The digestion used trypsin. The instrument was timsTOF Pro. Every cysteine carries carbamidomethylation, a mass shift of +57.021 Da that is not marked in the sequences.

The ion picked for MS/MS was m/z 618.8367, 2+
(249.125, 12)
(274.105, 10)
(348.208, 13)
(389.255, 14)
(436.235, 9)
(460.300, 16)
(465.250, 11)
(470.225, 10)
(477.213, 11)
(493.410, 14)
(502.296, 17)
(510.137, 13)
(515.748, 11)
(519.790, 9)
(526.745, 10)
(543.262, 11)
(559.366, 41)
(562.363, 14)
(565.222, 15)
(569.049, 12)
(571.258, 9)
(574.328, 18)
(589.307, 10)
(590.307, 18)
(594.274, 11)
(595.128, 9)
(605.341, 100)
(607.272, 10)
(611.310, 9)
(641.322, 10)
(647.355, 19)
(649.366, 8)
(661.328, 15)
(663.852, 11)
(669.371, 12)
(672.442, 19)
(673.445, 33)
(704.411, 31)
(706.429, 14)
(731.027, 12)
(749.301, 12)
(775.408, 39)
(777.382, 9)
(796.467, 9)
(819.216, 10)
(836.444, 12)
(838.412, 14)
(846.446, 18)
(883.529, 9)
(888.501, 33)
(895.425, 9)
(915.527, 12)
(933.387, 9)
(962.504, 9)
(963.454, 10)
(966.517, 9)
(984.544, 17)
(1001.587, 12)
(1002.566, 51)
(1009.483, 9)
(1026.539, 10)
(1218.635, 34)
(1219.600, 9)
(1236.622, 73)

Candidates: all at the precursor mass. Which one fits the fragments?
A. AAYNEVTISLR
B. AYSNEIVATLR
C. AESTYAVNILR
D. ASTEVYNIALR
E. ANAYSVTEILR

Option B: AYSNEIVATLR. Matched b and y ion counts: 0 for A, 7 for B, 0 for C, 0 for D and 0 for E.

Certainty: near certain
Peak labels:
- y_9, 1002.566
- y_5, 559.366
- y_6, 672.442
- y_9-18, 984.544
- b_5, 565.222
- y_3, 389.255
- y_8, 915.527
- b_7, 777.382